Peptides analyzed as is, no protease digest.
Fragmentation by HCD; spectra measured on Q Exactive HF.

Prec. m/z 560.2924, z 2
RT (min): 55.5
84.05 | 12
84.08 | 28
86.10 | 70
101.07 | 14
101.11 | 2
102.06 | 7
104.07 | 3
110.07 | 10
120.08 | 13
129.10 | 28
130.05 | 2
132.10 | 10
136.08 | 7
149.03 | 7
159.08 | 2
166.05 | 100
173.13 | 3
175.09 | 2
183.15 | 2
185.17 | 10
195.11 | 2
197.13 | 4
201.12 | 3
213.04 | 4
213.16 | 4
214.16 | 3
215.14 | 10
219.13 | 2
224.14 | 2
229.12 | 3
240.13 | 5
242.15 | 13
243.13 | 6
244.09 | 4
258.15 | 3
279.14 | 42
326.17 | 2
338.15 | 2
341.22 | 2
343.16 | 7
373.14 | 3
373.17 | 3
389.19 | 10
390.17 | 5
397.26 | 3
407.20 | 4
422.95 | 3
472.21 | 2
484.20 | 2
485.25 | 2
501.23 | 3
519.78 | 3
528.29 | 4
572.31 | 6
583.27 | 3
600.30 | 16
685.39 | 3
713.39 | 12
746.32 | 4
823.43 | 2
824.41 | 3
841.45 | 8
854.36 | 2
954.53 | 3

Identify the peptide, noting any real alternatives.
1. KEDQVIQLM[+15.9949] (confident)

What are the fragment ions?
- immonium E-H2O, 84.05
- immonium K-NH3, 84.08
- immonium L/I, 86.10
- immonium Q, 101.07
- a1, 101.11
- immonium E, 102.06
- y1, 166.05
- internal-VI-CO, 185.17
- internal-VI, 213.16
- internal-IQ-CO, 214.16
- y2-CH4SO, 215.14
- b2-H2O, 240.13
- internal-IQ, 242.15
- internal-DQ, 244.09
- b2, 258.15
- y2, 279.14
- internal-QVI, 341.22
- internal-DQV, 343.16
- internal-EDQ, 373.14
- b3, 373.17
- y3-H2O, 389.19
- y3-NH3, 390.17
- y3, 407.20
- internal-EDQV, 472.21
- b4-NH3, 484.20
- b4, 501.23
- prec-CH4SO++, 528.29
- a5, 572.31
- b5-NH3, 583.27
- b5, 600.30
- a6, 685.39
- b6, 713.39
- b7-H2O, 823.43
- b7-NH3, 824.41
- b7, 841.45
- b8, 954.53

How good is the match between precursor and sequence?
We calculate m/z 560.2894, so the error is +5.4 ppm.